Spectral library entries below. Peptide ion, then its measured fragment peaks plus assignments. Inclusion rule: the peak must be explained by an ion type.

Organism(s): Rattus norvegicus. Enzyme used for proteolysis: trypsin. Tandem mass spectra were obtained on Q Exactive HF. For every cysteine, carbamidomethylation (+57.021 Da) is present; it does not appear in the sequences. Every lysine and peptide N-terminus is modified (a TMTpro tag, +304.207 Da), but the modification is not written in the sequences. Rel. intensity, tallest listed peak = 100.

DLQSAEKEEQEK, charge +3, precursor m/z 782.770
305.214 39 (tag ion);
420.241 76 (b1);
451.319 54 (y1);
533.325 28 (b2);
580.362 30 (y2);
690.902 22 (b7++);
691.395 15 (y3-NH3);
708.421 35 (y3);
748.415 24 (b4);
819.452 31 (b5);
837.463 41 (y4);
966.505 41 (y5);
1398.808 40 (y6);
1509.840 50 (b8);
1527.851 14 (y7);
1598.887 22 (y8);
1638.884 47 (b9);
1685.919 40 (y9);
1766.937 36 (b10);
1813.976 18 (y10);
1895.983 100 (b11);
1927.062 58 (y11)
Confidence: 99%

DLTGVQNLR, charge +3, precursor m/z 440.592
112.087 2 (imm. R-NH3);
157.097 3 (GV internal);
158.092 4 (y1-NH3);
159.076 2 (TG internal);
175.119 23 (y1);
200.139 4 (VQ-CO internal);
228.134 4 (VQ internal);
243.109 5 (QN internal);
271.176 5 (y2-NH3);
285.156 2 (GVQ internal);
288.203 7 (y2);
305.214 3 (tag ion);
356.193 2 (QNL internal);
385.219 6 (y3-NH3);
402.246 23 (y3);
420.241 100 (b1);
505.330 9 (a2);
512.294 11 (y4-H2O);
513.276 20 (y4-NH3);
530.304 76 (y4);
533.325 42 (b2);
606.378 3 (a3);
616.362 25 (b3-H2O);
629.372 14 (y5);
634.373 15 (b3);
663.400 3 (a4);
669.367 5 (y6-NH3);
673.384 15 (b4-H2O);
686.394 53 (y6);
691.394 50 (b4);
762.467 3 (a5);
787.441 5 (y7);
790.463 2 (b5)
Confidence: 99%